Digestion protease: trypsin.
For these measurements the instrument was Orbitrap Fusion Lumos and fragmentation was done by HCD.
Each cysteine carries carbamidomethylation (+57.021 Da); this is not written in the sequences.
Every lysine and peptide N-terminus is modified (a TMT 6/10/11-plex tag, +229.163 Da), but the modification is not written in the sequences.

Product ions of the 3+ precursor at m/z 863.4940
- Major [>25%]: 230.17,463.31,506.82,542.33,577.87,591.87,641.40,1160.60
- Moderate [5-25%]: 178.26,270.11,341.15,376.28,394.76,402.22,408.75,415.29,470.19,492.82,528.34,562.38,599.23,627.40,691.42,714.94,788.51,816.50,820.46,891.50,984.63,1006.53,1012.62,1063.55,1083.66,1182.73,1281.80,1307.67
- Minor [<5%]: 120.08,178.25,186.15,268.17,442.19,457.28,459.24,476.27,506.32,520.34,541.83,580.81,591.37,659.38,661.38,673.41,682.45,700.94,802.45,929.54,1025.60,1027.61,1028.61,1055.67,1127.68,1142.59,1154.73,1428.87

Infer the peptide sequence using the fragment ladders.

With a charge of 3+, the precursor at m/z 863.4940 amounts to 2587.460 Da as a neutral molecule.

y series | from C-terminus | start H2O + H+ (19.018):
y1 376.28: +357.26 = K(+229.16)
y2 463.31: +87.03 = S
y3 562.38: +99.07 = V
y4 691.42: +129.04 = E
y5 820.46: +129.04 = E
y6 891.50: +71.04 = A
y7 1006.53: +115.03 = D
y8 1063.55: +57.02 = G
y9 1160.60: +97.05 = P
y10 1307.67: +147.07 = F
Between the last y ion and the whole peptide (MH+): 1280.80 = an unassigned stretch

b ladder, read from the N-terminal end, beginning with a proton (1.007):
b2 402.22: +401.21 = possibly D + G, after taking off the terminal +229.16
b3 459.24: +57.02 = G
b4 816.50: +357.26 = K(+229.16)
b6 1012.62: +196.12 = possibly P + V
b7 1083.66: +71.04 = A
b8 1182.73: +99.07 = V
b9 1281.80: +99.07 = V
b10 1428.87: +147.07 = F

Combined: <401.21>GK<196.12>AVVFPGDAEEVSK. These steps give only the mass of each gap.

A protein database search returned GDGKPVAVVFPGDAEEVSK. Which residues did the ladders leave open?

(tmt)-GD weighs 401.211, for the gap of 401.21.
PV weighs 196.121, for the gap of 196.12.
Total: 2587.447 Da calculated, 2587.460 Da from the precursor.

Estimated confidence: 0.99
Annotation:
120.08: immonium F
230.17: whole tag
268.17: int(PVA)
270.11: int(PGD)
341.15: int(PGDA)
376.28: y1
402.22: b2
408.75: b4++
415.29: int(GK)
457.28: b5++
459.24: b3
463.31: y2
470.19: int(PGDAE)
506.82: b6++
542.33: b7++
562.38: y3
580.81: y9++
591.87: b8++
599.23: int(PGDAEE)
641.40: b9++
673.41: y4-H2O
691.42: y4
714.94: b10++
788.51: a4
802.45: y5-H2O
816.50: b4
820.46: y5
891.50: y6
984.63: a6
1006.53: y7
1012.62: b6
1055.67: a7
1063.55: y8
1083.66: b7
1142.59: y9-H2O
1154.73: a8
1160.60: y9
1182.73: b8
1281.80: b9
1307.67: y10
1428.87: b10